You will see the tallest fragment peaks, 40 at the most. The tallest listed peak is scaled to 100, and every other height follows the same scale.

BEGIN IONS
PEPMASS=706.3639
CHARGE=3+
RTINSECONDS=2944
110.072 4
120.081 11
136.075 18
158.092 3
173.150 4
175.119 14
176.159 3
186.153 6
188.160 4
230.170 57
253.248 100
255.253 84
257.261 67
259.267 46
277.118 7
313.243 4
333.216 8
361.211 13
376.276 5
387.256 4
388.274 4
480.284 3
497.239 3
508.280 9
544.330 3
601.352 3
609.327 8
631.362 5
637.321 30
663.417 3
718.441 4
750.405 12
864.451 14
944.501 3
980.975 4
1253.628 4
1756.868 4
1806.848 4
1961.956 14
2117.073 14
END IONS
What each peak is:
y1 +R 175.119
y4 +K(+229.16)GE 718.441
y8 1253.628
b1 +(+229.16)-M 361.211
b2 +F 508.280
b3 +E 637.321
b4 +I 750.405
b5 +N 864.451
y1-NH3 158.092
y6-NH3 944.501
a1 333.216
a2 480.284
a3 609.327
prec 2117.073
internal EK(+229.16)G 544.330
internal NEK(+229.16) 601.352
F immonium 120.081
Y immonium 136.075
whole tag 230.170
Top hit: (+229.16)-MFEINYENEK(+229.16)GER
Est. probability: 0.99
Also possible: nothing close
Modifications: a TMT 6/10/11-plex tag on the N-terminus and a TMT 6/10/11-plex tag on K10 | Monoisotopic mass: 2116.0665 Da | Bond coverage: 7 of 12 | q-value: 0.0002 | Protein match: proline--tRNA ligase (KIW84_030807, A0A9D4XU55) | Protein positions: 287-299 | Protein's organism: Pisum sativum | Residues whose order the peaks leave open: Y6-E9, K10-E12

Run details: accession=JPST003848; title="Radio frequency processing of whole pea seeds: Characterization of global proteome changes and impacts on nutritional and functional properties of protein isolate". The sample comes from Lathyrus oleraceus subsp. oleraceus. Experimental condition: material: seed protein isolate. Digest: trypsin. Data were collected on Q Exactive.